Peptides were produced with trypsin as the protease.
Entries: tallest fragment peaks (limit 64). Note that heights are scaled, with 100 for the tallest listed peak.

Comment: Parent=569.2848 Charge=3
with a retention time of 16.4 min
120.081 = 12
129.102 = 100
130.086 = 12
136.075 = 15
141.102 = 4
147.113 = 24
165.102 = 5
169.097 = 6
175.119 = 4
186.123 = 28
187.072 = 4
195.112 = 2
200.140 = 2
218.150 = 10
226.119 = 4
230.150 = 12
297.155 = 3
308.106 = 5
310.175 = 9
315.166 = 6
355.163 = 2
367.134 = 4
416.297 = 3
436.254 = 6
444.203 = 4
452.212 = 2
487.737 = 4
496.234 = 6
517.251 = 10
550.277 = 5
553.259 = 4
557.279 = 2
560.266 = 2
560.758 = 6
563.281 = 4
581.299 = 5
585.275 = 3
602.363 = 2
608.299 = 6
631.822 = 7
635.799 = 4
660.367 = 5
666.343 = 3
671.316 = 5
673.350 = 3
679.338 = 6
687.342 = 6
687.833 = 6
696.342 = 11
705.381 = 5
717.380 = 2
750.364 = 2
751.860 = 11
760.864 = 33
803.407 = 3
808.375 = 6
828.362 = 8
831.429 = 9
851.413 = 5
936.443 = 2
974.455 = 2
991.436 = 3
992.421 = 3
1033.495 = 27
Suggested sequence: GKEETKPQEAGDAFAK - 99%
Chemical formula: C73H116N20O27
Intensity explained: 75%
Backbone bonds with an ion: 14 of 15
Ions assigned: 120.081 [Imm-F], 129.102 [y1-H2O], 130.086 [y1-NH3], 147.113 [y1], 169.097 [b2-NH3], 186.123 [b2], 187.072 [int(DA)], 200.140 [y2-H2O], 218.150 [y2], 226.119 [int(PQ)], 230.150 [int(TK)], 297.155 [b3-H2O], 315.166 [b3], 355.163 [int(PQE)], 436.254 [y4], 444.203 [b4], 517.251 [y10^2+], 550.277 [y15^3+], 563.281 [precursor-H2O^3+], 581.299 [y11^2+], 608.299 [y6], 631.822 [y12^2+], 635.799 [b12^2+], 671.316 [b13^2+], 673.350 [b6], 679.338 [y7], 687.342 [y13-H2O^2+], 687.833 [y13-NH3^2+], 696.342 [y13^2+], 751.860 [y14-H2O^2+], 760.864 [y14^2+], 808.375 [y8], 936.443 [y9], 1033.495 [y10]